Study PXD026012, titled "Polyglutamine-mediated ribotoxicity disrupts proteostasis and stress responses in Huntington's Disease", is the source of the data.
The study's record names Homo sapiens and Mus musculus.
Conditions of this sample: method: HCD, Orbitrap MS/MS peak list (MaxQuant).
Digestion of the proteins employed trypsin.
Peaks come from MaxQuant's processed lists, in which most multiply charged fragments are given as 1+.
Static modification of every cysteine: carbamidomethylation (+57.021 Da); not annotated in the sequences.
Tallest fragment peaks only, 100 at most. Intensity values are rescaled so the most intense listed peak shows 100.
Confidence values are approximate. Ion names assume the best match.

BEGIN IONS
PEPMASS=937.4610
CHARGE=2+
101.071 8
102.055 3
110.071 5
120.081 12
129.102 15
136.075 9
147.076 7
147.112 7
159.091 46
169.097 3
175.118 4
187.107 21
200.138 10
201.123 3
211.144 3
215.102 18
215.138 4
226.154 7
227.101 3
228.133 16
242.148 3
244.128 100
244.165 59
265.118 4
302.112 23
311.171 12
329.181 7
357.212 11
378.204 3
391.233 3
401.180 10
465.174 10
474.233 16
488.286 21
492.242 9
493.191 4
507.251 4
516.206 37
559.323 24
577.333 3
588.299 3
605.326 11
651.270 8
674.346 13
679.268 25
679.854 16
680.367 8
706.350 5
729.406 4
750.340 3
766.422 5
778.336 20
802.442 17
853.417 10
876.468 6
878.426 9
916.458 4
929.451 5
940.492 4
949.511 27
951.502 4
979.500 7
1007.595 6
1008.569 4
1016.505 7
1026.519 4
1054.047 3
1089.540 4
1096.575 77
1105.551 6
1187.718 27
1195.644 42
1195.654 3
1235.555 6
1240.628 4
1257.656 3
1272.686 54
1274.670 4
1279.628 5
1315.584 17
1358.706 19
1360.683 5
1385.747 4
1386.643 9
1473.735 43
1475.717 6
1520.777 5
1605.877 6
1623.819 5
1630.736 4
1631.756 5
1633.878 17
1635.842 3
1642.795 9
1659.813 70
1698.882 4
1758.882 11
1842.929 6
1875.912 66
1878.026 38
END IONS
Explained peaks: y1 +K 147.11; y2 +P 244.17; y3 +F 391.23; y4 +P 488.29; y5 +A 559.32; y6 +D 674.35; y7 +K 802.44; y8 +F 949.51; y9 +F 1096.58; y10 +V 1195.65; y11 +Y 1358.71; y11(2+) 679.85; y12 +D 1473.74; y13 +W 1659.81; y14 +V 1758.88; b2 +DV 215.10; b3 +W 401.18; b4 +D 516.21; b5 +Y 679.27; b6 +V 778.34; b10 1315.58; b11 +A 1386.64; b13 +PF 1630.74; y1-H2O 129.10; y2-H2O 226.15; y13-NH3 1642.80; a2 187.11; a5 651.27; a6 750.34; int. AP 169.10; int. KD 244.13; int. WD 302.11; int. WDY 465.17; F immonium 120.08; Y immonium 136.08; W immonium 159.09
Likeliest peptide: DVWDYVFFKDAPFPK [near certain, 99%]
Modified residues: none
Formula: C94H124N18O23
Theoretical neutral mass: 1872.9087 Da
Precursor mass error: -0.7 ppm
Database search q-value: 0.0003
Protein match: Leucine--tRNA ligase, cytoplasmic (Lars1, Q8BMJ2)
Location: 635-649
Order not shown by the fragments: none